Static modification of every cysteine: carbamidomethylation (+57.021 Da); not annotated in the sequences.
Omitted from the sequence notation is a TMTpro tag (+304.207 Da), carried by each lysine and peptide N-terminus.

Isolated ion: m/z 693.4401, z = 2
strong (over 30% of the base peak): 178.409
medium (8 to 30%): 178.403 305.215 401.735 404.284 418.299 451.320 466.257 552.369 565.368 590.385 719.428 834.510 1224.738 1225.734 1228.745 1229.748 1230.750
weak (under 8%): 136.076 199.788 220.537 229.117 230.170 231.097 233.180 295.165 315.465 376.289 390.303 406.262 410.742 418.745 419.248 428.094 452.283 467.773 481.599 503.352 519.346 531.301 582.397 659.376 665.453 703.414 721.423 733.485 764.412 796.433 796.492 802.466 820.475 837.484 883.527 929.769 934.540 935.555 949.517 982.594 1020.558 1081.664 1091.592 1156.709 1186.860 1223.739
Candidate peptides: {"VVSMLTK": 0.99}
Mods: only the fixed ones
Chemical formula: C50[13C]14H114N10[15N]4O16S
Intensity explained: 27%
Bonds covered: 6 of 6
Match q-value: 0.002
Protein's organism: Homo sapiens
Neutral mass: 1384.866 Da
Order not shown by the fragments: none
Labelled peaks:
* 451.32 = y1
* 552.37 = y2
* 665.45 = y3
* 796.49 = y4
* 883.53 = y5
* 982.59 = y6
* 404.28 = b1
* 503.35 = b2
* 590.39 = b3
* 721.42 = b4
* 834.51 = b5
* 935.56 = b6
* 703.41 = b4-H2O
* 376.29 = a1
* 305.22 = cleaved tag

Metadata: The sample comes from Homo sapiens. Sample conditions: strain: HCT116; material: cell lysate; extract: soluble fraction after 48-58 °C heat gradient; multiplexed treatments: water control, O-acetyl-ADP-ribose, ADP-ribose, nicotinamide, NAD, AMP (1 mM each). Proteins were cut into peptides with trypsin. Fragmentation by HCD; spectra measured on Orbitrap Fusion Lumos.